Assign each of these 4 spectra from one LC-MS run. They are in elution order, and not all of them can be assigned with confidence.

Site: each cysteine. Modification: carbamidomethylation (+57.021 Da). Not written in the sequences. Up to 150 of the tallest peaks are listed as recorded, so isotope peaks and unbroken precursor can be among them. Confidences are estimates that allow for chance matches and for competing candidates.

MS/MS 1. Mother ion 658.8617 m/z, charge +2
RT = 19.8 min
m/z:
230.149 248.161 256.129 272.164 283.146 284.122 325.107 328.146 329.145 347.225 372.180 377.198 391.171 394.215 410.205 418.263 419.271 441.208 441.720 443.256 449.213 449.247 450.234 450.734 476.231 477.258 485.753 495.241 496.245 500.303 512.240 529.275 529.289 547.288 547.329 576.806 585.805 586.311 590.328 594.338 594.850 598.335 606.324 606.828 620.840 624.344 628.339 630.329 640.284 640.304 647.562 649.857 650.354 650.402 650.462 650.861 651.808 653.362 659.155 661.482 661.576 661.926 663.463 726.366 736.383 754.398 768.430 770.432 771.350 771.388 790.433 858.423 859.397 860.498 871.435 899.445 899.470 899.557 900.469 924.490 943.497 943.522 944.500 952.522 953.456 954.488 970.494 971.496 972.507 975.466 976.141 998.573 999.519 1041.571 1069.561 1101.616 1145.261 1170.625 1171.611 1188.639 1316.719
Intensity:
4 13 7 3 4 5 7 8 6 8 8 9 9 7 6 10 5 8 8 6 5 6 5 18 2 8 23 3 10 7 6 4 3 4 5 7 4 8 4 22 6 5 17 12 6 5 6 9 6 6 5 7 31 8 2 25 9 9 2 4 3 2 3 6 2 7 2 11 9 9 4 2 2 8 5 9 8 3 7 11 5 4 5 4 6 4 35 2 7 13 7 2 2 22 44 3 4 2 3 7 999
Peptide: EATRAEIQAVTK [probable]
Chemical formula: C55H97N17O20; Source protein: YdcF-like family protein (CCNA_02301, A0A0H3C9H1); Protein's organism: Caulobacter vibrioides; Measured neutral mass: 1315.709 Da
Explained peaks: 230.149 = y2-H2O; 248.161 = y2; 284.122 = b3-H2O; 347.225 = y3; 377.198 = b7-H2O 2+; 418.263 = y4; 441.208 = b4-NH3; 441.720 = b8-NH3 2+; 450.234 = b8 2+; 485.753 = b9 2+; 512.240 = b5-NH3; 529.275 = b5; 576.806 = b11-H2O 2+; 585.805 = b11 2+; 594.338 = y11 2+; 640.304 = b6-H2O; 649.857 = p-H2O 2+; 650.354 = p-NH3 2+; 650.861 = p-NH3 2+ M+1; 770.432 = y7-H2O; 970.494 = b9; 971.496 = b9 M+1; 998.573 = y9-NH3; 1041.571 = a10; 1069.561 = b10; 1316.719 = p

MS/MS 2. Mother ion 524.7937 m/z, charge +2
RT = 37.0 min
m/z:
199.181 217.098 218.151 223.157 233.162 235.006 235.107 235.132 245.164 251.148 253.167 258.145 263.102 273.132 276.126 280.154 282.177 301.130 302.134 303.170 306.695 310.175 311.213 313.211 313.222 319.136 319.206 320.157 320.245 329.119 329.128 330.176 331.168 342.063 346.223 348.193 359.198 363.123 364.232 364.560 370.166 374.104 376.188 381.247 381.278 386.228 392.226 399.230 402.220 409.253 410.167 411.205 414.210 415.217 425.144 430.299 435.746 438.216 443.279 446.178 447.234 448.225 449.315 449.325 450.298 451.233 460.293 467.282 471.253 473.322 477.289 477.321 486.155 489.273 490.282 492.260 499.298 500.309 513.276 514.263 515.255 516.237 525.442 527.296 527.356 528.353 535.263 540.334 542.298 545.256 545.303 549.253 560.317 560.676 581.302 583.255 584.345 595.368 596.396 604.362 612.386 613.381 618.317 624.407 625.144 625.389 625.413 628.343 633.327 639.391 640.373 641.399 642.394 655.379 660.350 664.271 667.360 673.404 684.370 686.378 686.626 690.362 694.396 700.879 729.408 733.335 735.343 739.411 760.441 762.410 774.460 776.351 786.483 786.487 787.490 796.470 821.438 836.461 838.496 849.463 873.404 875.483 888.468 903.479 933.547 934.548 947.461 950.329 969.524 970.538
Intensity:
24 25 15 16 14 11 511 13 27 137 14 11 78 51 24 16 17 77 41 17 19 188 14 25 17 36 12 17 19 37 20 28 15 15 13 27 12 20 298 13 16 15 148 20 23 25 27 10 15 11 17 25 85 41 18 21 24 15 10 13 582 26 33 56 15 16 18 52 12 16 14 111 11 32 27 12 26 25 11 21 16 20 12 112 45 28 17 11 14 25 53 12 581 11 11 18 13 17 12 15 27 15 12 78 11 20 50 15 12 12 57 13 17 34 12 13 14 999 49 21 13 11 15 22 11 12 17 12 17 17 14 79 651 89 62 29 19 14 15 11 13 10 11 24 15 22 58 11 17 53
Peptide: DFIILHYK [secure]
Chemical formula: C52H77N11O12; Measured neutral mass: 1047.573 Da
Explained peaks: 223.157 = int. LH-CO; 235.107 = a2; 251.148 = int. LH; 263.102 = b2; 273.132 = int. HY-CO; 301.130 = int. HY; 310.175 = y2; 348.193 = a3; 364.232 = int. ILH; 376.188 = b3; 447.234 = y3; 467.282 = y7 2+; 471.253 = b4-H2O; 477.321 = int. IILH; 489.273 = b4; 527.296 = int. ILHY; 560.317 = y4; 584.345 = b5-H2O; 673.404 = y5; 739.411 = b6; 786.487 = y6; 787.490 = y6 M+1; 933.547 = y7
Likely interfering peptide: GLIREDFDPPVLAK, charge 3, m/z 523.96; its peaks: 218.151 = y2; 430.299 = y4; 527.356 = y5; 624.407 = y6; 684.370 = b6

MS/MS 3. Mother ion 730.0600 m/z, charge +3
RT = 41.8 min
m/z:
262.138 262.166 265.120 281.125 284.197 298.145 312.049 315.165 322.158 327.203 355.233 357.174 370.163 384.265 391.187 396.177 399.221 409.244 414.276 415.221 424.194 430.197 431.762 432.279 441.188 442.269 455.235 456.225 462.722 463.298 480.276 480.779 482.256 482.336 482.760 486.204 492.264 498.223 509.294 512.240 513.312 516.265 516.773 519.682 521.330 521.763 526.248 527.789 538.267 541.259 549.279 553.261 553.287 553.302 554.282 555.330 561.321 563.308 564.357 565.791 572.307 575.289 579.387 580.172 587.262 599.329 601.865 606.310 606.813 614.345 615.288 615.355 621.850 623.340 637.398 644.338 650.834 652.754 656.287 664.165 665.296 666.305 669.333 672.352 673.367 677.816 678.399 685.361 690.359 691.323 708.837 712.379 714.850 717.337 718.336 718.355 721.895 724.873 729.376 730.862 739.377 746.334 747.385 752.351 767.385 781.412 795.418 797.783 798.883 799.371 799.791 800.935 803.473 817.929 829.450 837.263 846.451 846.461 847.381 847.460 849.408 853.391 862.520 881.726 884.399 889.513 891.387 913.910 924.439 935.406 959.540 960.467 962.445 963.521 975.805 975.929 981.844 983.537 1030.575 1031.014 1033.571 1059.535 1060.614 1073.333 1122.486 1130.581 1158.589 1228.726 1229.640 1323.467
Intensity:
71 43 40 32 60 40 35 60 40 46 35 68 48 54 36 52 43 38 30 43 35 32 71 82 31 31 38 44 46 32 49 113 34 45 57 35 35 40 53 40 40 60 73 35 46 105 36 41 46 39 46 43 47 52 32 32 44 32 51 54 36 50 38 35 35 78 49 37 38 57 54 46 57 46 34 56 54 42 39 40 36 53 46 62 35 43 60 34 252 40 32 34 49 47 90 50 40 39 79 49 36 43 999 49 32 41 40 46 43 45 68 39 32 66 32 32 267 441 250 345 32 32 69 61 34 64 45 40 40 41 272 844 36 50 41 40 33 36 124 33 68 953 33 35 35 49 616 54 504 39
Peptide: KGDTATSGEIVVALVGEEATLK [secure]
Chemical formula: C94H162N24O35; Source protein: LexA repressor (lexA, Q9A724); Protein's organism: Caulobacter vibrioides; Measured neutral mass: 2187.158 Da
Explained peaks: 284.197 = int. VAL; 322.158 = b7-H2O 2+; 399.221 = int. GEIV; 414.276 = y4-H2O; 415.221 = y8-NH3 2+; 424.194 = b9 2+; 432.279 = y4; 480.276 = y9 2+; 521.763 = b11-NH3 2+; 561.321 = y5; 606.310 = b13-H2O 2+; 606.813 = b13-NH3 2+; 672.352 = y6-H2O; 690.359 = y6; 712.379 = b15-H2O 2+; 718.336 = b8; 747.385 = y7; 846.461 = y8; 847.381 = b9; 847.460 = y8 M+1; 959.540 = y9; 960.467 = b10; 1030.575 = y10; 1059.535 = b11; 1158.589 = b12; 1228.726 = y12; 1229.640 = b13

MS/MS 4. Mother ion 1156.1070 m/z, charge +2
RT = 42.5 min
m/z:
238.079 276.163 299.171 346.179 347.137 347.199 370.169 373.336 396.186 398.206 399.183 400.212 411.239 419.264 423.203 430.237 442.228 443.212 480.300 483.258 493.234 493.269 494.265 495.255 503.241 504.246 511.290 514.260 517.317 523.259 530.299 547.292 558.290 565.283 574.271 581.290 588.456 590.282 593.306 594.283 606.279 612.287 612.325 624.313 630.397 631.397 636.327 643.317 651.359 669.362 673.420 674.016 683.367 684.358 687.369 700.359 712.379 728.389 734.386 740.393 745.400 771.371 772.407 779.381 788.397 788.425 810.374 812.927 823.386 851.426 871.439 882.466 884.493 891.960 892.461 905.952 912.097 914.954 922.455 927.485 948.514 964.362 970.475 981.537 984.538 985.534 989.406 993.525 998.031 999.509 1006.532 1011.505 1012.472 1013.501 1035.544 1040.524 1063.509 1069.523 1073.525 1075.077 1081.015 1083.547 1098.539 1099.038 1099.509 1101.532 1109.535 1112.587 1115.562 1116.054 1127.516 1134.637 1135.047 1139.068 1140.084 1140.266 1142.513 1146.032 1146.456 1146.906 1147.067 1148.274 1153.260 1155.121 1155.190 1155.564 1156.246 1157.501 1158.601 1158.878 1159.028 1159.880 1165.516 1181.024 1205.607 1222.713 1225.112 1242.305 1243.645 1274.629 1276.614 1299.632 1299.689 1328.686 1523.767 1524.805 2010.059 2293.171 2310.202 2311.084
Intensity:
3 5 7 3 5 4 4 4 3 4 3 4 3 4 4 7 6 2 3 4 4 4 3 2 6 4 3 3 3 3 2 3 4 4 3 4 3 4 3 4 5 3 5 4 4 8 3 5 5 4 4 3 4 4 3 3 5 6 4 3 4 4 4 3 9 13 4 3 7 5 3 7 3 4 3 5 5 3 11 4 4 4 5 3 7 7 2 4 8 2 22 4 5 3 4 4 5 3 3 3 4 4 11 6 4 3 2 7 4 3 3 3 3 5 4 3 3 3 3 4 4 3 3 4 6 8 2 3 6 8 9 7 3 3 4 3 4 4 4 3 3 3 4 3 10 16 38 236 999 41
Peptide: QLSSLSATPVGASMVHDLVAATR [uncertain]
Measured neutral mass: 2310.199 Da
Explained peaks: 276.163 = y2; 347.199 = y3; 398.206 = b4-H2O; 399.183 = b4-NH3; 511.290 = b5-H2O; 517.317 = y5; 630.397 = y6; 669.362 = b7-H2O; 687.369 = b7; 728.389 = y7-NH3; 788.425 = b8; 812.927 = y16 2+; 882.466 = y8; 891.960 = y18 2+; 892.461 = y18 2+ M+1; 948.514 = y19 2+; 981.537 = y9; 984.538 = b10; 985.534 = b10 M+1; 1035.544 = y21 2+; 1083.547 = y22-NH3 2+; 1112.587 = b12

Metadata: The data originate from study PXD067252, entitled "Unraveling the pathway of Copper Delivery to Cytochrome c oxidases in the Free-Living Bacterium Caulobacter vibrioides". The sample under study is from Caulobacter vibrioides NA1000. Experimental condition: strain: NA1000; material: whole cells. Cleaved with trypsin. Instrument of acquisition: timsTOF Pro.